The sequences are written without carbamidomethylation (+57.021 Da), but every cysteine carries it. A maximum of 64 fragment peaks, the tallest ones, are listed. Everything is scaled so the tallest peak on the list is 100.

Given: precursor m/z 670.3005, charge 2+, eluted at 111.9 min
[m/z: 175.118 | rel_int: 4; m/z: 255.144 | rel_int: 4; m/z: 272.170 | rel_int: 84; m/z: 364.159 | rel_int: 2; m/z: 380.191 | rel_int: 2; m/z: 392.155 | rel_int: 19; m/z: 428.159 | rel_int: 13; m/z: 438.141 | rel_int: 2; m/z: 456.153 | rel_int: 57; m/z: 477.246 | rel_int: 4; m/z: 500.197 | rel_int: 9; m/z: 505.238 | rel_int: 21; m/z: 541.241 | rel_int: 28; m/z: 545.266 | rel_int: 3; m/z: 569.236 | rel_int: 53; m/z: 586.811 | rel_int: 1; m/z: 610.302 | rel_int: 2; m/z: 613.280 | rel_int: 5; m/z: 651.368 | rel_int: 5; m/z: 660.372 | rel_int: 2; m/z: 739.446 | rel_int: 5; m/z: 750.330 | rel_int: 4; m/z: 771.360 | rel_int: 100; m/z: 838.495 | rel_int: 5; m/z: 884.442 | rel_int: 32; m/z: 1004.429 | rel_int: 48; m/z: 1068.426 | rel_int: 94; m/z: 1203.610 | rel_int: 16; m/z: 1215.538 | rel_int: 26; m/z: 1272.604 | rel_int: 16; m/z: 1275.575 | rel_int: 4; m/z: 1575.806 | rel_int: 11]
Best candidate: (+42.01)-M(+15.99)EHLPEGTDPR (near certain)
Modified residues: acetylation on the N-terminus and oxidation on M1; Molecular formula: C55H86N16O21S; Theoretical neutral mass: 1338.5874 Da; Error: -0.7 ppm; Bond coverage: 5 of 10; Protein match: 4-coumarate--CoA ligase (LOC112277953, A9RFJ5); Taxon: Physcomitrium patens; Measured neutral mass: 1338.586 Da
Fragment annotation: 771.360 -> y7, 1068.426 -> b9, 272.170 -> y2, 456.153 -> b3, 569.236 -> b4, 1004.429 -> b9-CH4SO, 884.442 -> y8, 541.241 -> a4, 505.238 -> b4-CH4SO, 392.155 -> b3-CH4SO, 428.159 -> a3, 500.197 -> internal PEGTD, 477.246 -> internal EHLP, 175.118 -> y1, 255.144 -> y2-NH3, 545.266 -> y5, 438.141 -> b3-H2O, 380.191 -> internal EHL

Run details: The sample originates from Physcomitrium patens. enzyme=trypsin. The instrument in this experiment was LTQ Orbitrap Velos.